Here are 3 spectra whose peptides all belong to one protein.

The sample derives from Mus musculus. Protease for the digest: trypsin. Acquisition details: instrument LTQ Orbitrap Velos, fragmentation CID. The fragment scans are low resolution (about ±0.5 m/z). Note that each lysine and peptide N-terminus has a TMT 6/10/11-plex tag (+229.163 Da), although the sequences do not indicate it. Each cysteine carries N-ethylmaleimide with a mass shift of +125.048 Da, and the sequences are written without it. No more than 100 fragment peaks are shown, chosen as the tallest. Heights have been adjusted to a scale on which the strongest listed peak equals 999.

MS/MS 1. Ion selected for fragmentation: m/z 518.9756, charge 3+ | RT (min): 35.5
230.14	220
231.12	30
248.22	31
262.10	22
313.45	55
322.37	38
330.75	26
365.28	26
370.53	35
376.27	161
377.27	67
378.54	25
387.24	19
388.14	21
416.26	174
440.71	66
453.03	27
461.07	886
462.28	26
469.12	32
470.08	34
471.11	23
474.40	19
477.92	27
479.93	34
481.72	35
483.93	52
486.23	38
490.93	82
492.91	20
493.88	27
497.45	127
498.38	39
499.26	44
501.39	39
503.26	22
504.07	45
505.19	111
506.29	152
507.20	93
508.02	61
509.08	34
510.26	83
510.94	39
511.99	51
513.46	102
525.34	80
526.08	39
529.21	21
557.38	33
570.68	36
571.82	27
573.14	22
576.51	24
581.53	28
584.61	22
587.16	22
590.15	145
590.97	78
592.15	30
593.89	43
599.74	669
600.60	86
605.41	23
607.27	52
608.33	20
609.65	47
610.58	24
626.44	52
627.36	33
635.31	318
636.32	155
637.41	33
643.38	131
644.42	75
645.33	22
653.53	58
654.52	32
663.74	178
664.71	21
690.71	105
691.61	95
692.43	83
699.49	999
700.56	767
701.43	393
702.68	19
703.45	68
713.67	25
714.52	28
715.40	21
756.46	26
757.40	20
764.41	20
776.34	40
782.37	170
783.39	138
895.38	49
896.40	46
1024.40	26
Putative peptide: FEEFLQRK
Reliability: 99%
Peaks accounted for:
376.27: y1
461.07: y5++
506.29: b2
525.34: y6++
590.15: y7++ or b7++
607.27: a3
635.31: b3
636.32: b3 13C
643.38: y3-NH3
782.37: b4
895.38: b5

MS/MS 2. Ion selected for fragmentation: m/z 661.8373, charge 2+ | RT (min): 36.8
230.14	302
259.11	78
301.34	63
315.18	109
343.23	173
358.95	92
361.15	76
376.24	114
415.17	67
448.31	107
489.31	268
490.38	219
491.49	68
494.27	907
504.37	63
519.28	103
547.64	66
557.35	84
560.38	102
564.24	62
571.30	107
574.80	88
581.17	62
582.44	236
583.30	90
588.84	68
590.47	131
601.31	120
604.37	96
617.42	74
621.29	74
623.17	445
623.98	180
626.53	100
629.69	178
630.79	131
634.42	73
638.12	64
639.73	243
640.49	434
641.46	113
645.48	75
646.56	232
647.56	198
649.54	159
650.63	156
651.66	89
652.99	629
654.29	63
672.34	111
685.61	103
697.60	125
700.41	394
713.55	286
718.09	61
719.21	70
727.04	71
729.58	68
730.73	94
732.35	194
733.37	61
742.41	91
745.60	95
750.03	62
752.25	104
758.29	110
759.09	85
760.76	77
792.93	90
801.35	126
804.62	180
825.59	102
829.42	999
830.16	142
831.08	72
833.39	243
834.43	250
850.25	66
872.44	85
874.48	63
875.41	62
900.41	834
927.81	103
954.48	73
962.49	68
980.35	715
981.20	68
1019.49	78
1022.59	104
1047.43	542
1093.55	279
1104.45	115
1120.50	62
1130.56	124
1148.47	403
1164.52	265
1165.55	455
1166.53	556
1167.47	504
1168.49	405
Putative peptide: ICEEAFTR
Reliability: 99%
Peaks accounted for:
259.11: y2-NH3
315.18: a1
343.23: b1
494.27: y4
571.30: b2
623.17: y5
623.98: y5 13C
652.99: prec-H2O++
672.34: a3
700.41: b3
752.25: y6
801.35: a4
829.42: b4
872.44: a5
900.41: b5
962.49: y7-H2O
980.35: y7
981.20: y7 13C
1019.49: a6
1047.43: b6
1120.50: a7
1130.56: b7-H2O
1148.47: b7

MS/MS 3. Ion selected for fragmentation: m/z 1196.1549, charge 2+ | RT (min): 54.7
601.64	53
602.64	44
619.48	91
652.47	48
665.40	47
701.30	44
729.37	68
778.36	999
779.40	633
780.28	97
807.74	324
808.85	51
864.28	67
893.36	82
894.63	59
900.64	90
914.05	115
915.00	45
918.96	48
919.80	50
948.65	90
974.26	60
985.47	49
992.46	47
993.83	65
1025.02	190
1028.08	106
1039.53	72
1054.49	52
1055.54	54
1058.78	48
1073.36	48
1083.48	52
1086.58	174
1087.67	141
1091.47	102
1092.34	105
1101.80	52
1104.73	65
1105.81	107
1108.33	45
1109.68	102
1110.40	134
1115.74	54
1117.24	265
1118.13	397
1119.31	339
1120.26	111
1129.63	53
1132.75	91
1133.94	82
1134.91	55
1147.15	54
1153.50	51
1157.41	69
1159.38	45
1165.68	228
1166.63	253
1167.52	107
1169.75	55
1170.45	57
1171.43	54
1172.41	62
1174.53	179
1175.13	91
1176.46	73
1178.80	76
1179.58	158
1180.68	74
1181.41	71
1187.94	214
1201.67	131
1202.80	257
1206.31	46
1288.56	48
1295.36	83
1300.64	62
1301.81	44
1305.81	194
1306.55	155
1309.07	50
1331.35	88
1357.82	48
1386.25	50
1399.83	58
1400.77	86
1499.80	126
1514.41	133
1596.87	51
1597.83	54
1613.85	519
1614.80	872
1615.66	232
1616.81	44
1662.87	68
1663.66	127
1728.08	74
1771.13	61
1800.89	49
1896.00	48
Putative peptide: NTFHKDVVVDLVCYR
Reliability: 99%
Peaks accounted for:
665.40: y4
701.30: a4
729.37: b4
778.36: y5
779.40: y5 13C
807.74: b10++
893.36: y6
900.64: y12++
992.46: y7
1025.02: y14++
1086.58: b5
1087.67: b5 13C
1091.47: y8
1201.67: b6
1288.56: y10-NH3
1300.64: b7
1301.81: b7 13C
1399.83: b8
1596.87: b10-NH3
1597.83: b10-NH3 13C
1613.85: b10
1662.87: y11

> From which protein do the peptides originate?
2-oxoglutarate dehydrogenase complex component E1 (Ogdh, Q60597).

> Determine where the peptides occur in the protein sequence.
FEEFLQRK (264-271), NTFHKDVVVDLVCYR (495-509), ICEEAFTR (565-572).

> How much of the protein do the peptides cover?
31 of the 1023 residues, or 3%.